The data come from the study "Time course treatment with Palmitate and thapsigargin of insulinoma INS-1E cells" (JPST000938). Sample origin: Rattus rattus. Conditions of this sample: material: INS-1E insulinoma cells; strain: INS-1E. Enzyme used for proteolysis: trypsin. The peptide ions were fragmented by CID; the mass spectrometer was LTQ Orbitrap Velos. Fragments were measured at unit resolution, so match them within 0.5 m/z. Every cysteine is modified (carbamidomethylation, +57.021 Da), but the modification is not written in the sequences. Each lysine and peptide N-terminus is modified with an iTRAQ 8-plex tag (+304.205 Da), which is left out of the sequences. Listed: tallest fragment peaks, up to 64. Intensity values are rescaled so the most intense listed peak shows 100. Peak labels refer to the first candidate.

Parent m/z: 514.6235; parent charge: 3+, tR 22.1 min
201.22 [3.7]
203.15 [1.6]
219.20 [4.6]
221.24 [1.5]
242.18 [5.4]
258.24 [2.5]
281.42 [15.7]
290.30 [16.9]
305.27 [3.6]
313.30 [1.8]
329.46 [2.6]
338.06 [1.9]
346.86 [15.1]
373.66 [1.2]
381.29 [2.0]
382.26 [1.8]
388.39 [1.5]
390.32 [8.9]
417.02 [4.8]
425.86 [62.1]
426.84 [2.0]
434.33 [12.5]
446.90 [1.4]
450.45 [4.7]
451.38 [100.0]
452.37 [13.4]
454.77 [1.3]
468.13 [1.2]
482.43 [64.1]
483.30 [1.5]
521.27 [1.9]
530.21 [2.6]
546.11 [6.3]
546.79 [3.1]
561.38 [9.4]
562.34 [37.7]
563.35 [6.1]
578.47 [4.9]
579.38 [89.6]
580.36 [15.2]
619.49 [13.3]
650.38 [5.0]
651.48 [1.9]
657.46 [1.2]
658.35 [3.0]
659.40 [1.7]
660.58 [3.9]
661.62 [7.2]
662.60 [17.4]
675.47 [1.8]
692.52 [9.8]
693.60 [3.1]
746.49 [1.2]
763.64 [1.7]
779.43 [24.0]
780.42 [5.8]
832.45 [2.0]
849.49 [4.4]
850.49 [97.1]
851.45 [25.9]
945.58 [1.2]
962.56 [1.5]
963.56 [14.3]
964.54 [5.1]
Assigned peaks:
- 451.38: y1 +K
- 579.38: y2 +Q
- 290.30: y2^2
- 692.52: y3 +L
- 346.86: y3^2
- 434.33: b1 +E
- 650.38: b3 +SE
- 779.43: b4 +E
- 390.32: b4^2
- 850.49: b5 +A
- 425.86: b5^2
- 963.56: b6 +L
- 482.43: b6^2
- 561.38: y2-H2O
- 381.29: b4-H2O^2
- 452.37: y1 isotope
- 580.36: y2 isotope
- 651.48: b3 isotope
- 693.60: y3 isotope
- 780.42: b4 isotope
- 851.45: b5 isotope
- 964.54: b6 isotope
Putative IDs:
* ESEEALQK 0.99
Calculated mass: 1540.8558 Da
Precursor mass error: -4.6 ppm
Bonds covered: 6 of 7
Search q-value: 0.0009
Measured neutral mass: 1540.849 Da
Stretches of unproven order: S2-E3